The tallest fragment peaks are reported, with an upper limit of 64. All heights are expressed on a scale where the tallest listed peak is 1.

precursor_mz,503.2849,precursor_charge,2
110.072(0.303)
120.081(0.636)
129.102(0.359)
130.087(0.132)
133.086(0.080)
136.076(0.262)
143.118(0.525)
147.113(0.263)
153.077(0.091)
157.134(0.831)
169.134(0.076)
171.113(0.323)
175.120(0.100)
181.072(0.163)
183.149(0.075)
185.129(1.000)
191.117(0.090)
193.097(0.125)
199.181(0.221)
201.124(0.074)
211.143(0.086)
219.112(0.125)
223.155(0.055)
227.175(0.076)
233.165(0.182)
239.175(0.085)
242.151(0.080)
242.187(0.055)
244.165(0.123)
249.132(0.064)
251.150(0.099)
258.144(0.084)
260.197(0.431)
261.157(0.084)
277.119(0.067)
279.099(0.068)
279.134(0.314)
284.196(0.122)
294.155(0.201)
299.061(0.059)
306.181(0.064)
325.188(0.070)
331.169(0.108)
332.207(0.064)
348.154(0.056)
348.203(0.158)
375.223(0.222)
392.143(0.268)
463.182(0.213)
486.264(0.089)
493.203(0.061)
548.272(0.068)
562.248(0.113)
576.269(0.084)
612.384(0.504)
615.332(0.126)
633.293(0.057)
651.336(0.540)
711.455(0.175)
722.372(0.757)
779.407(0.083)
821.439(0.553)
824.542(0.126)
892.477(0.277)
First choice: LAVAFEDLK
Certainty: 99%
PTMs: none
Molecular formula: C47H76N10O14
Calculated monoisotopic mass: 1004.5542 Da
Mass error: +1.0 ppm
Matched intensity: 61%
Bonds covered: 7 of 8
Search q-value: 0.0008
Source protein: Tubulin-specific chaperone A (GEV33_010448, A0A8J6L6D6)
Taxon: Tenebrio molitor
Residues the ladder does not order: F5-E6
Annotation:
* 120.08 = immonium F
* 129.10 = y(1)-H2O
* 130.09 = y(1)-NH3
* 143.12 = AV-CO internal
* 147.11 = y(1)
* 157.13 = a(2)
* 171.11 = AV internal
* 185.13 = b(2)
* 191.12 = AF-CO internal
* 219.11 = AF internal
* 242.15 = AVA internal
* 242.19 = y(2)-H2O
* 260.20 = y(2)
* 277.12 = FE internal
* 284.20 = b(3)
* 348.15 = AFE internal
* 375.22 = y(3)
* 392.14 = FED internal
* 463.18 = AFED internal
* 651.34 = y(5)
* 722.37 = y(6)
* 821.44 = y(7)
* 892.48 = y(8)

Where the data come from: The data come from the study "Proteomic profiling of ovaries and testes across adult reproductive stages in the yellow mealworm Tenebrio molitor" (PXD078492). The sample was obtained from Tenebrio molitor. The study profiles the proteomes of adult yellow mealworm gonads to follow reproductive ageing. Ovaries and testes were taken from one eclosion cohort at 1, 20 and 50 days after eclosion: newly emerged adults, peak oviposition and post-peak. Conditions of this sample: material: ovary; time: 1 days post-eclosion. Cleavage enzyme: trypsin. Instrument used: Q Exactive HF. Fragmentation used: HCD.